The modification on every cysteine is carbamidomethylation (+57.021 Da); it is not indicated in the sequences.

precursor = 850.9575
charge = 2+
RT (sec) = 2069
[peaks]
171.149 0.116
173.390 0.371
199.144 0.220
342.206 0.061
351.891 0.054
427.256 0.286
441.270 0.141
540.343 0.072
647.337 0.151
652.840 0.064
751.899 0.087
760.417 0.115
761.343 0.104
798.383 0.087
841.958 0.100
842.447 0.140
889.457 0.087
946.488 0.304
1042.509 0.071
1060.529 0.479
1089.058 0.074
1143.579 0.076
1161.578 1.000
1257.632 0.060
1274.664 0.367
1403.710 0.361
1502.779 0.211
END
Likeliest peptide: VVVEITNGELTEEIR
Est. probability: 99%
PTMs: none
Molecular formula: C73H125N19O27
Calculated mass: 1699.8992 Da
Mass error: +0.7 ppm
Intensity explained: 86%
Backbone bonds with an ion: 9 of 14
Protein: Dihydrolipoyl dehydrogenase (pdhD1, A0A0D8FUU0)
Protein positions: 251-265
Cleavage: one end was not made by the enzyme
Fragment assignments:
mz,ion
647.337,y5
760.417,y6
889.457,y7
946.488,y8
1060.529,y9
1161.578,y10
1274.664,y11
1403.710,y12
1502.779,y13
751.899,y13²⁺
199.144,b2
427.256,b4
540.343,b5
1042.509,y9-H2O
1143.579,y10-H2O
1257.632,y11-NH3
171.149,a2
841.958,precursor-H2O²⁺
842.447,precursor-NH3²⁺
342.206,internal VEI
441.270,internal VVEI

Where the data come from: The sample was taken from Ferrimicrobium acidiphilum DSM 19497. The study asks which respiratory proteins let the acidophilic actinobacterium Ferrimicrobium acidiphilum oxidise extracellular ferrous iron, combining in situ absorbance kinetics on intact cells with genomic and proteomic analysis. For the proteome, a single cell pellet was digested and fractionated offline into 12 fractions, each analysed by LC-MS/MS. Sample conditions: run type: fraction series; strain: DSM 19497; material: cells; fraction: basic reverse phase fraction 06. The proteins underwent trypsin digestion. Instrument and fragmentation method: Orbitrap Fusion, HCD.